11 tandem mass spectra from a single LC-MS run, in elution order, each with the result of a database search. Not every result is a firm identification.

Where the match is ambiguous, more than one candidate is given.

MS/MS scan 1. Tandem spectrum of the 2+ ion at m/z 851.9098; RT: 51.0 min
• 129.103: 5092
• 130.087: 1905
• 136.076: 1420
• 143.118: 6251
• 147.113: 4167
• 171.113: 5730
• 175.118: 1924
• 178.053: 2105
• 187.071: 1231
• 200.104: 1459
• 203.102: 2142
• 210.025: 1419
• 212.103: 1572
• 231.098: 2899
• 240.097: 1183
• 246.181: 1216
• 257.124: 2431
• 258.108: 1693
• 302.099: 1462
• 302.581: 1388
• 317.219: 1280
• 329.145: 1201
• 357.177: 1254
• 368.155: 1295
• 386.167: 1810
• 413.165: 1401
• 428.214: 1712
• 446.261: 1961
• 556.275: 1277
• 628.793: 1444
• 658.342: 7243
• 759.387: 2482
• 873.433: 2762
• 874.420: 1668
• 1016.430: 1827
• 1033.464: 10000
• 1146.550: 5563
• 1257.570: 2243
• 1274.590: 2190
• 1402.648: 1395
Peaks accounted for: 147.11 is y1 +K, 246.18 is y2 +V, 317.22 is y3 +A, 446.26 is y4 +E, 658.34 is y6 +PD, 759.39 is y7 +T, 873.43 is y8 +N, 1033.46 is y9 +C[Carbamidomethyl], 1146.55 is y10 +I, 171.11 is b2 +AV, 357.18 is b4 +EG, 428.21 is b5 +A, 556.28 is b6 +Q, 129.10 is y1-H2O, 130.09 is y1-NH3, 1016.43 is y9-NH3, 1257.57 is y11-NH3, 628.79 is y11-H2O++, 143.12 is a2, 187.07 is EG internal, 200.10 is AQ internal, 240.10 is EGA-H2O internal, 257.12 is GAQ internal, 258.11 is EGA internal, 386.17 is EGAQ internal, 413.17 is PDEA internal
Likeliest peptide: AVEGAQIC[Carbamidomethyl]NTPDEAVK isolated at M+1 (99%)
Bond coverage: 12 of 15
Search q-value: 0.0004
Residues whose order the peaks leave open: A1-V2, E3-G4, P11-D12

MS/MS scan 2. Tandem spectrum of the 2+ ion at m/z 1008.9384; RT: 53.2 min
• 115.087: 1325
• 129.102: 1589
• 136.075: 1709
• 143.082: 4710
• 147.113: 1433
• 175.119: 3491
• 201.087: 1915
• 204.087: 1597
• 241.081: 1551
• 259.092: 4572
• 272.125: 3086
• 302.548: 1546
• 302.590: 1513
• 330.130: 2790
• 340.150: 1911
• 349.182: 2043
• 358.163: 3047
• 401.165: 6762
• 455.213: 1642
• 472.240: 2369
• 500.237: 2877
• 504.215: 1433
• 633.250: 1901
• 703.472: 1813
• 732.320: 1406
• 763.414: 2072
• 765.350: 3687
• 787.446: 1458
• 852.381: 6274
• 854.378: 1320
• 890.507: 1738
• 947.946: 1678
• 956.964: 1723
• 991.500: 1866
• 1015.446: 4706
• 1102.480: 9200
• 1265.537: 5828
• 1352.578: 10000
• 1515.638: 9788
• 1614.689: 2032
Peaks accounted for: 175.12 is y1 +R, 349.18 is y3 +SS, 765.35 is y7, 852.38 is y8 +S, 1015.45 is y9 +Y, 1102.48 is y10 +S, 1265.54 is y11 +Y, 1352.58 is y12 +S, 1515.64 is y13 +Y, 1614.69 is y14 +V, 143.08 is b2 +AA, 272.13 is b3 +E, 401.17 is b4 +E, 500.24 is b5 +V, 732.32 is b7-H2O, 115.09 is a2, 472.24 is a5, 201.09 is AE internal, 241.08 is EE-H2O internal, 259.09 is EE internal, 330.13 is AEE internal, 340.15 is EEV-H2O internal, 358.16 is EEV internal, 136.08 is imm(Y)
Likeliest peptide: AAEEVYSYSYSSSNQSSR isolated at M+2 (99%)
Bond coverage: 12 of 17
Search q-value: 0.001
Residues whose order the peaks leave open: S12-Q15

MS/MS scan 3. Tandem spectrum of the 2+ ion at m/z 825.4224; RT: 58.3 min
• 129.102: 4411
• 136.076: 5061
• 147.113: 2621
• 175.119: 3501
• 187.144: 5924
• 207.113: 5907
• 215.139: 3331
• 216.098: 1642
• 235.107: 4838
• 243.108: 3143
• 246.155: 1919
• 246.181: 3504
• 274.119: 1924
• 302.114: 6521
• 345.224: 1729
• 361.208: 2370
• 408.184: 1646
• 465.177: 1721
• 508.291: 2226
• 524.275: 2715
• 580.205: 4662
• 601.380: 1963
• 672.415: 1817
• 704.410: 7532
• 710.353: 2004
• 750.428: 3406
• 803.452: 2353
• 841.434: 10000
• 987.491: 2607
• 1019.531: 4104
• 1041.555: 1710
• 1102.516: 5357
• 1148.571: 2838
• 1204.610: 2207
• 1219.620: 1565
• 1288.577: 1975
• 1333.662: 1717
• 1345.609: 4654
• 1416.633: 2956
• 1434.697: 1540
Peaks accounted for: 147.11 is y1 +K, 601.38 is y5, 672.42 is y6 +A, 803.45 is y7 +M, 1019.53 is y9 +SE, 1148.57 is y10 +E, 1219.62 is y11 +A, 1333.66 is y12 +N, 1434.70 is y13 +T, 215.14 is b2 +TL, 129.10 is y1-H2O, 187.14 is a2
Likeliest peptide: TLTNAESEMAALNRK isolated at M+1 (99%)
Bond coverage: 9 of 14
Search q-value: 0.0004
Residues whose order the peaks leave open: T1-L2, S7-E8, A11-R14

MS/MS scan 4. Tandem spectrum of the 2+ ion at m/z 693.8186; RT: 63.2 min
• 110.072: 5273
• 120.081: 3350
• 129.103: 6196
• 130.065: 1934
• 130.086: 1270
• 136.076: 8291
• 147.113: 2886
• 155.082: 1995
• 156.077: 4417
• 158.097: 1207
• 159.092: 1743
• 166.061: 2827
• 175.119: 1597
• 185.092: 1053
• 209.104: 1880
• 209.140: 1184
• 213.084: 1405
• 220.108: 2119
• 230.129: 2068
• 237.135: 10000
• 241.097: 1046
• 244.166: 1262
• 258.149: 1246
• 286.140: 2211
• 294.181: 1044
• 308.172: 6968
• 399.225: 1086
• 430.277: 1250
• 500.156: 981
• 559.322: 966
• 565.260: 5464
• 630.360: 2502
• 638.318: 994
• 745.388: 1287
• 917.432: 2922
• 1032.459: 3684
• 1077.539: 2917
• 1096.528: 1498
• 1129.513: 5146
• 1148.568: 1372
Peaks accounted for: 175.12 is y1 +R, 430.28 is y4 +AIA, 559.32 is y5 +E, 630.36 is y6 +A, 745.39 is y7 +D, 917.43 is y8 +D[Carbamidomethyl], 1032.46 is y9 +D, 1129.51 is y10 +P, 565.26 is y10++, 230.13 is a2, 159.09 is imm(W)
Likeliest peptide: WAPDD[Carbamidomethyl]DAEAIAR (55%) / WAPDD[Carbamidomethyl]DAEALAR (20%)
Mass alone cannot separate the I and L versions.

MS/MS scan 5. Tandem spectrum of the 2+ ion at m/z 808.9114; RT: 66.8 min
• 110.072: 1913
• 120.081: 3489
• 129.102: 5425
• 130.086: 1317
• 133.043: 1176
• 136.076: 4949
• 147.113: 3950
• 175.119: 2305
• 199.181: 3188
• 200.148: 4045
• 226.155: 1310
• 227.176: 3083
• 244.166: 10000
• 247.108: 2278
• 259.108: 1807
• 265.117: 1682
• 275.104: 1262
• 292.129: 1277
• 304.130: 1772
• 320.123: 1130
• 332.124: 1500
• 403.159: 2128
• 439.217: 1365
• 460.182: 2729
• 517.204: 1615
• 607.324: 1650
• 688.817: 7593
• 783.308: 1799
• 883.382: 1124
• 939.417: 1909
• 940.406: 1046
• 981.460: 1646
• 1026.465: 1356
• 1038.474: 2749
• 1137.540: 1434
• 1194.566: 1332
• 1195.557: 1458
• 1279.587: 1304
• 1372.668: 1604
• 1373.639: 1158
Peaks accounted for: 147.11 is y1 +K, 244.17 is y2 +P, 1026.47 is y8, 227.18 is b2 +LI, 129.10 is y1-H2O, 130.09 is y1-NH3, 226.16 is y2-H2O, 199.18 is a2, 517.20 is QWSD internal, 110.07 is imm(H), 136.08 is imm(Y)
Likeliest peptide: LIVTYHEQWSDPK isolated at M+1 (80%)

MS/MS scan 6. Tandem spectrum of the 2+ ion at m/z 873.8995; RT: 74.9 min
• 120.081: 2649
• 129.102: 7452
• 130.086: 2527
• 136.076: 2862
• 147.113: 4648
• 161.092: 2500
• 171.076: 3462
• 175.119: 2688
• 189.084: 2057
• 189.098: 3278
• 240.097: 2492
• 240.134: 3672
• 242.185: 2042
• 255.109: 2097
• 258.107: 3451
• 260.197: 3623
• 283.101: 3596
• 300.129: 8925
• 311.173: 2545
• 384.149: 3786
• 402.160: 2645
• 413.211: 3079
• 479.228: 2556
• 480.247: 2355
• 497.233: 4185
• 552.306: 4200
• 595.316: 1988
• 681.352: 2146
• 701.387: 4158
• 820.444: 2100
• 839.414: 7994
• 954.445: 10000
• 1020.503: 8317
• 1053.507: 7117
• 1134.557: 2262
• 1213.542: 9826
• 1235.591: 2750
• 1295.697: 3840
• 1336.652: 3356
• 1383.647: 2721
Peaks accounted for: 147.11 is y1 +K, 260.20 is y2 +I, 552.31 is y4 +YE, 681.35 is y5 +E, 839.41 is y7 +GT, 954.45 is y8 +D, 1053.51 is y9 +V, 1213.54 is y10 +C[Carbamidomethyl], 1383.65 is y12 +GL, 189.08 is b2 +ST, 129.10 is y1-H2O, 130.09 is y1-NH3, 242.19 is y2-H2O, 171.08 is b2-H2O, 258.11 is b3-H2O, 402.16 is b5-H2O, 161.09 is a2, 136.08 is imm(Y)
Likeliest peptide: STSSGLC[Carbamidomethyl]VDGTEYEIK isolated at M+1 (99%)
Bond coverage: 10 of 15
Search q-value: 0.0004
Residues whose order the peaks leave open: S1-T2, G5-L6, G10-T11, Y13-E14

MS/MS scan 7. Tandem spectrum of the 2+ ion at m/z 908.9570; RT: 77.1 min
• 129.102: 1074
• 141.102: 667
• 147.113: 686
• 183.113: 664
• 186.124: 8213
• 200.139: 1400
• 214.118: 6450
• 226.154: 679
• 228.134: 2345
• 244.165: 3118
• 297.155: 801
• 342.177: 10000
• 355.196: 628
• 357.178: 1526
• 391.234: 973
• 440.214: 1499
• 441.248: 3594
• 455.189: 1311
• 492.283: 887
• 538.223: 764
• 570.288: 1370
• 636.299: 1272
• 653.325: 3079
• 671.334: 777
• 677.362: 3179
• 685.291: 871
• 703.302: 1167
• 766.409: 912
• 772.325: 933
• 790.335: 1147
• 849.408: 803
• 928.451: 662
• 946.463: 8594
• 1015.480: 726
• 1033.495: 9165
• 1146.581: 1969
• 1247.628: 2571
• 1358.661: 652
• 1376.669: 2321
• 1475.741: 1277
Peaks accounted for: 147.11 is y1 +K, 244.17 is y2 +P, 391.23 is y3 +F, 492.28 is y4 +T, 677.36 is y6 +GQ, 849.41 is y8 +GD, 946.46 is y9 +P, 1033.50 is y10 +S, 1146.58 is y11 +I, 1247.63 is y12 +T, 1376.67 is y13 +E, 1475.74 is y14 +V, 214.12 is b2 +[Carbamidomethyl]-GV, 342.18 is b3 +Q, 441.25 is b4 +V, 570.29 is b5 +E, 671.33 is b6 +T, 129.10 is y1-H2O, 226.15 is y2-H2O, 928.45 is y9-H2O, 1015.48 is y10-H2O, 1358.66 is y13-H2O, 653.33 is b6-H2O, 766.41 is b7-H2O, 186.12 is a2, 200.14 is VQ-CO internal, 228.13 is VQ internal, 355.20 is ISPG internal, 357.18 is QVE internal, 455.19 is PGDGQ internal
Likeliest peptide: [Carbamidomethyl]-GVQVETISPGDGQTFPK (75%)

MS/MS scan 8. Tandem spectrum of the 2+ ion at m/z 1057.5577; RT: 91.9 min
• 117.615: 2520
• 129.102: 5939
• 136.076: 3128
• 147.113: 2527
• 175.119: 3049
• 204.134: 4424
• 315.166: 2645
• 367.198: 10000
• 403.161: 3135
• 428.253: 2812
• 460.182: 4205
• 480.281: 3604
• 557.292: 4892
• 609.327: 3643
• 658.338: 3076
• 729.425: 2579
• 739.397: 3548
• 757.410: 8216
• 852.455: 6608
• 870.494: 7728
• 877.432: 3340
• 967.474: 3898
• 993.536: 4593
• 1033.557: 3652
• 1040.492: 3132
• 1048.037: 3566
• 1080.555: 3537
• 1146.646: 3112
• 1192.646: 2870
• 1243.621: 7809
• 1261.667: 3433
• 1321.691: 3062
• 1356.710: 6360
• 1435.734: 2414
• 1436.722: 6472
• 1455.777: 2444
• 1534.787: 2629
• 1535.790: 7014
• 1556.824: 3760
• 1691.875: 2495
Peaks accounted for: 147.11 is y1 +K, 204.13 is y2 +G, 367.20 is y3 +Y, 480.28 is y4 +L, 609.33 is y5 +E, 852.46 is y7 +KD, 967.47 is y8 +D, 1080.56 is y9 +L, 1243.62 is y10 +Y, 1356.71 is y11 +I, 1455.78 is y12 +V, 1556.82 is y13 +T, 315.17 is b3 +KGE, 428.25 is b4 +L, 557.29 is b5 +E, 658.34 is b6 +T, 757.41 is b7 +V, 870.49 is b8 +I, 1033.56 is b9 +Y, 1146.65 is b10 +L, 1261.67 is b11 +D, 129.10 is y1-H2O, 739.40 is b7-H2O, 136.08 is imm(Y)
Likeliest peptide: KGELETVIYLDKDELYGK isolated at M+1 (99%)
Bond coverage: 14 of 17
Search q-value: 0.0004
Residues whose order the peaks leave open: K1-E3, K12-D13

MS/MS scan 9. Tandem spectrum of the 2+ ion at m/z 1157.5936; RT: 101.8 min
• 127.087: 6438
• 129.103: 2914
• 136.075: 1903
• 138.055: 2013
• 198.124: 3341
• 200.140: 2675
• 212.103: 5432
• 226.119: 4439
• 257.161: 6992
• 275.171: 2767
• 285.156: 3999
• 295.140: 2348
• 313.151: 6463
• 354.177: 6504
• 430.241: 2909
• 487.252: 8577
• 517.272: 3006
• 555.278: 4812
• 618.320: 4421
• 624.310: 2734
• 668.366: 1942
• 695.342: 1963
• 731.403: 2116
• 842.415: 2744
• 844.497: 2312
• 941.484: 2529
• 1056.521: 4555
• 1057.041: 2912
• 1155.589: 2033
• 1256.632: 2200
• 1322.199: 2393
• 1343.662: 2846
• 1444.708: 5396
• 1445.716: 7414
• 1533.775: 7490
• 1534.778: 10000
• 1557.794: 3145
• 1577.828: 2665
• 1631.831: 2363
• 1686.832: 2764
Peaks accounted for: 275.17 is y2 +QK, 487.25 is y4 +PD, 624.31 is y5 +H, 695.34 is y6 +A, 842.42 is y7 +F, 941.48 is y8 +V, 1056.52 is y9 +D, 1155.59 is y10 +V, 1256.63 is y11 +T, 1343.66 is y12 +S, 1444.71 is y13 +T, 1557.79 is y14 +I, 1686.83 is y15 +E, 129.10 is y1-H2O, 257.16 is y2-H2O, 295.14 is TPN-H2O internal, 313.15 is TPN internal, 555.28 is PNTLE internal, 668.37 is PNTLEI internal, 1445.72 is y13 isotope
Likeliest peptide: VTPNTLEITSTVDVFAHPDQK isolated at M+2 (90%) / VTPN[Deamidated]TLEITSTVDVFAHPDQK isolated at M+1 (5%)
The extra dalton could be deamidation or an isotope peak.
Bond coverage: 13 of 20
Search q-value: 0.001
Residues whose order the peaks leave open: V1-L6, P18-D19, Q20-K21

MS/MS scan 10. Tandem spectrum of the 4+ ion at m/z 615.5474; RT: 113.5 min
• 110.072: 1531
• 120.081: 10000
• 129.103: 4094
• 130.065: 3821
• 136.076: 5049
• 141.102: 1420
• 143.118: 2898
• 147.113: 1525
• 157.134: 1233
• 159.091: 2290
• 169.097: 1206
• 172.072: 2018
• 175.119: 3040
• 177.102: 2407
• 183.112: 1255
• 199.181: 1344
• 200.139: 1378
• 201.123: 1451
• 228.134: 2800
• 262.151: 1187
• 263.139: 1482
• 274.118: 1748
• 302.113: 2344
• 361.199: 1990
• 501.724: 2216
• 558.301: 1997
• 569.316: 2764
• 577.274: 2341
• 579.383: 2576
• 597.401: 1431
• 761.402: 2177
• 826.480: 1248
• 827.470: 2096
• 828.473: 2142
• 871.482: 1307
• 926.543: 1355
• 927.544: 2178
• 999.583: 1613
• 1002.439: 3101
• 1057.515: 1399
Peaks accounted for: 175.12 is y1 +R, 826.48 is y6, 569.32 is y9++ +PVD, 177.10 is a2, 110.07 is imm(H), 120.08 is imm(F), 136.08 is imm(Y)
Likeliest peptide: GFGFIEFEDYDPVDKIC[Carbamidomethyl]LHR isolated at M+2 (25%)

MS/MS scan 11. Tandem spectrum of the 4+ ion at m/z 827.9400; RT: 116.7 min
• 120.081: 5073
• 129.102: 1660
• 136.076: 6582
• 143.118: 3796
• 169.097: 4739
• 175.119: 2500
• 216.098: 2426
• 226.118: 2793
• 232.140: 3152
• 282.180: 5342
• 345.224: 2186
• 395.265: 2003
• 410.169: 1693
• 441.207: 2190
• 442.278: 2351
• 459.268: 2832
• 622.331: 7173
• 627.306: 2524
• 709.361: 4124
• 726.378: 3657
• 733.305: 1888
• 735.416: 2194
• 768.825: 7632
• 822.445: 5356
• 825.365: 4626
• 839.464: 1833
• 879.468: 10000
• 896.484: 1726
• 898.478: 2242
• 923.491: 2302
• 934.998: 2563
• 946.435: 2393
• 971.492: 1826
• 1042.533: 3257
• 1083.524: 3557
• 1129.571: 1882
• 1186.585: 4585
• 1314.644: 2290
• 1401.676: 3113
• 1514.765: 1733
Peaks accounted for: 175.12 is y1 +R, 232.14 is y2 +G, 345.22 is y3 +L, 459.27 is y4 +N, 622.33 is y5 +Y, 735.42 is y6 +L, 822.45 is y7 +S, 879.47 is y8 +G, 1042.53 is y9 +Y, 1129.57 is y10 +S, 1186.59 is y11 +G, 1314.64 is y13 +GA, 1401.68 is y14 +S, 1514.77 is y15 +L, 898.48 is y18++ +PAI, 896.48 is b9, 143.12 is a2, 169.10 is PA internal, 216.10 is QS internal, 226.12 is PQ internal, 282.18 is IPA internal, 395.27 is IPAI internal, 441.21 is PQSQ internal, 627.31 is PQSQSV internal, 136.08 is imm(Y)
Likeliest peptide: GIPQSQSVVLSSSQIPAILSGAGSYGSLYNLGR isolated at M+2 (98%)
Bond coverage: 16 of 32
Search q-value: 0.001
Residues whose order the peaks leave open: G1-V9, L10-I15, P16-I18, G21-A22

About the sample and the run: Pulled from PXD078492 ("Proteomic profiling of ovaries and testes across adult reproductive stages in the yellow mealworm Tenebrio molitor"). Organism: Tenebrio molitor. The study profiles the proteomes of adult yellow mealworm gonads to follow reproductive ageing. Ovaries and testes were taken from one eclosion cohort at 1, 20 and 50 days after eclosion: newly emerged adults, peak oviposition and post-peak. Gonad proteins digested to peptides; EASY-nLC 1200 with C18 trap and 15 cm analytical column, 120-min gradient, Q Exactive HF, data-dependent acquisition. The sample: material: ovary; time: 1 days post-eclosion. The enzyme used for digestion was trypsin. Spectra from Q Exactive HF, fragmentation method HCD.